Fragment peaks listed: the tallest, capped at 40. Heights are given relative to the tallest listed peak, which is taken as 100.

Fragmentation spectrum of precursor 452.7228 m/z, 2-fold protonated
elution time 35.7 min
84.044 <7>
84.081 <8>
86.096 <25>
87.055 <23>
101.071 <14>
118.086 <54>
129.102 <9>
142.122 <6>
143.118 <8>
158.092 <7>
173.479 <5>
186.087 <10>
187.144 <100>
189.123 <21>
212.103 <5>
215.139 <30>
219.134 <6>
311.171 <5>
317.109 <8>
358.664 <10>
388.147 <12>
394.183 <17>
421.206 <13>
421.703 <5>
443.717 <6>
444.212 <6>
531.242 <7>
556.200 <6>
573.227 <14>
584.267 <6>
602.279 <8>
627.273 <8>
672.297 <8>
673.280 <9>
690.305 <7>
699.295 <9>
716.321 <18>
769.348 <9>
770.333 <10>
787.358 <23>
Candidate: TISDNANAV
Estimated probability: 99%
Runners-up: none
Modifications: none | Elemental formula: C36H61N11O16 | Calculated mass: 903.4298 Da | Error: +1.4 ppm | Share of listed intensity explained: 74% | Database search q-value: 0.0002 | Organism: Homo sapiens
What each peak is: L/I immonium (86.096); N immonium (87.055); y1 (118.086); internal NA-CO (158.092); internal NA (186.087); a2 (187.144); y2 (189.123); b2 (215.139); internal SDN (317.109); internal SDNA (388.147); precursor-H2O²⁺ (443.717); precursor-NH3²⁺ (444.212); b5 (531.242); b6-H2O (584.267); b6 (602.279); y7-H2O (672.297); y7-NH3 (673.280); y7 (690.305); b7-NH3 (699.295); b7 (716.321); b8-H2O (769.348); b8-NH3 (770.333); b8 (787.358)

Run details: The sample material stems from Homo sapiens. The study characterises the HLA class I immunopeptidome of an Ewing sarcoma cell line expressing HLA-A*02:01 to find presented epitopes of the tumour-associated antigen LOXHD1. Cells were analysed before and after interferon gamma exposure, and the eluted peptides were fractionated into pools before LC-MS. Sample details: run type: fraction series; strain: SK-N-MC expressing HLA-A*02:01; material: cells; health: Ewing sarcoma; treatment: interferon gamma; dose: 100 IU/mL; time: 24 h; extract: HLA class I peptides (bb7.2 immunoprecipitation); fraction: 9. Measurement was carried out with no protease digestion. Data were collected with HCD fragmentation on Orbitrap Fusion.